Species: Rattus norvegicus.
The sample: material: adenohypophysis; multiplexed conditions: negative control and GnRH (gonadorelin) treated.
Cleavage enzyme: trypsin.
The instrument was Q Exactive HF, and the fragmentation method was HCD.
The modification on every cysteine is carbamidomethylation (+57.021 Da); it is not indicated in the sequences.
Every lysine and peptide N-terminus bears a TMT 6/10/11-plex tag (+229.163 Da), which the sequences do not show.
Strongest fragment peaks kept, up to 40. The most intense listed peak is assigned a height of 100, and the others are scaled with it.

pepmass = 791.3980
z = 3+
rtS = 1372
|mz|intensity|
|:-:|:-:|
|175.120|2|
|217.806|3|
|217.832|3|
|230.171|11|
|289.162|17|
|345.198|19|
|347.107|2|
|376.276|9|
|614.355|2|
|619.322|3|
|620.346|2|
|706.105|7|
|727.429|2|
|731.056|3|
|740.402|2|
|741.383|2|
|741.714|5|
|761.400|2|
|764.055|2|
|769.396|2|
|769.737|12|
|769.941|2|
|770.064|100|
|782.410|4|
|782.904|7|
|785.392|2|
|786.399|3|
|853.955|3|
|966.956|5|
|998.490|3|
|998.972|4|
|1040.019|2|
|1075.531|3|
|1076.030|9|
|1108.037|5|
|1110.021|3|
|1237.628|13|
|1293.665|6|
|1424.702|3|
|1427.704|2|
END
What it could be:
- M(ox)CEAGYSTSYKEDK, 90%
Modifications: oxidation on M1
Formula: C93[13C]12H165N20[15N]3O34S2
Intensity explained: 46%
Bonds covered: 5 of 13
Species: Rattus norvegicus
Precursor neutral mass: 2371.172 Da
Marked peaks:
230.171: tag ion
376.276: y1
614.355: y6^2+
620.346: y3
770.064: p-64^3+
785.392: p-18^3+
853.955: y11^2+
998.490: y13^2+